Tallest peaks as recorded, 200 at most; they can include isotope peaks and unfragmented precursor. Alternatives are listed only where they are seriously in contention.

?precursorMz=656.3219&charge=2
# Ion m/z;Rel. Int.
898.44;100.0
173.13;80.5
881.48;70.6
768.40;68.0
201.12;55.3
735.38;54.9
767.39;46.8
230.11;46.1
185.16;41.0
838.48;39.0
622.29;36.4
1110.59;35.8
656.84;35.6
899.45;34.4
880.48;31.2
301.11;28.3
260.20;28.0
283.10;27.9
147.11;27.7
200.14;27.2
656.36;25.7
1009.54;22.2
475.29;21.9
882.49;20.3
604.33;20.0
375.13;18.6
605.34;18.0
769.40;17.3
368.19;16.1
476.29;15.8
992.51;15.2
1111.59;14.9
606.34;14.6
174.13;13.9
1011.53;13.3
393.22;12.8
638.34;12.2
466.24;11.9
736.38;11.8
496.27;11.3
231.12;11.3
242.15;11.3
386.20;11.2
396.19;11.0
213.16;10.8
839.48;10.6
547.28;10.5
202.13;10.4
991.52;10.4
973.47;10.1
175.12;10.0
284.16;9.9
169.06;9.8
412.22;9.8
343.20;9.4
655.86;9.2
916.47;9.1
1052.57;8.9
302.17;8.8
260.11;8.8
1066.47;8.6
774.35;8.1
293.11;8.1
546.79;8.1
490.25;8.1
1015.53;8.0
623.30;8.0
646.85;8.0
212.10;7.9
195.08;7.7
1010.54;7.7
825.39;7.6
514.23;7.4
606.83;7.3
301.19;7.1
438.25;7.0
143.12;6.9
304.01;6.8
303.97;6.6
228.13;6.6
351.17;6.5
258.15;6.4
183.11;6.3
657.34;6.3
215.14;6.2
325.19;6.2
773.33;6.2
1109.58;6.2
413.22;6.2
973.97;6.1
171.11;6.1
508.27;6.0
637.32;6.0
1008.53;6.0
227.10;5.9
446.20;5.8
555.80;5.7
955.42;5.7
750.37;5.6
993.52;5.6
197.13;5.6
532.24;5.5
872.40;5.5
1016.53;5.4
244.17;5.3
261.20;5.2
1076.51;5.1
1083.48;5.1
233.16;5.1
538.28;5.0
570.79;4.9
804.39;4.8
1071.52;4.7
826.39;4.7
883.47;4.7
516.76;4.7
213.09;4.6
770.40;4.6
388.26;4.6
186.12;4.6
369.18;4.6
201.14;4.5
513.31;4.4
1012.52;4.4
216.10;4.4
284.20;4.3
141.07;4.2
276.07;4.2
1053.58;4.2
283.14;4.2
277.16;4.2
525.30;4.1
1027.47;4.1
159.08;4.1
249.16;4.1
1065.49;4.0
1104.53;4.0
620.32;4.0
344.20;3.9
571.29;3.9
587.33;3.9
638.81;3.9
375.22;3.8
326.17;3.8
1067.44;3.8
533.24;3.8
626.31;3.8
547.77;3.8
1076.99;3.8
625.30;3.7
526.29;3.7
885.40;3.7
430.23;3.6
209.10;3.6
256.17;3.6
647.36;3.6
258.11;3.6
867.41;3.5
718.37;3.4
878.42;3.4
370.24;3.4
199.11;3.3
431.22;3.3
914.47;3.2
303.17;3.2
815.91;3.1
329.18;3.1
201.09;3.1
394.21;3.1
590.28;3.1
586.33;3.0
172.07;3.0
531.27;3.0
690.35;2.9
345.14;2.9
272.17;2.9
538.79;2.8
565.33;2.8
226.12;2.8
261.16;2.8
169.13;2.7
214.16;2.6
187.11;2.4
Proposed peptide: EGNIYINDFAR (99%)
Modifications: none; Molecular formula: C58H86N16O19; Theoretical neutral mass: 1310.6255 Da; Mass error: +2.8 ppm; Share of listed intensity explained: 19%; Bond coverage: 8 of 10; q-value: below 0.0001; Source protein: Stabilin 1 (STAB1, A0AAA9S6P2); Protein's organism: Bos taurus; Measured neutral mass: 1310.629 Da; Stretches of unproven order: E1-N3
Ion assignments:
| m/z | ion |
|---|---|
| 175.12 | y1 +R |
| 393.22 | y3 +FA |
| 622.29 | y5 +ND |
| 735.38 | y6 +I |
| 368.19 | y6 2+ |
| 898.44 | y7 +Y |
| 1011.53 | y8 +I |
| 301.11 | b3 +EGN |
| 690.35 | b6 +IYI |
| 804.39 | b7 +N |
| 1066.47 | b9 +DF |
| 169.06 | b2-H2O |
| 283.10 | b3-H2O |
| 396.19 | b4-H2O |
| 159.08 | a2 |
| 623.30 | y5 isotope |
| 736.38 | y6 isotope |
| 899.45 | y7 isotope |

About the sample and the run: The sample originates from Bos taurus. Sample details: material: testes parenchyma. The protease here was trypsin. Fragmentation: HCD; instrument: Q Exactive.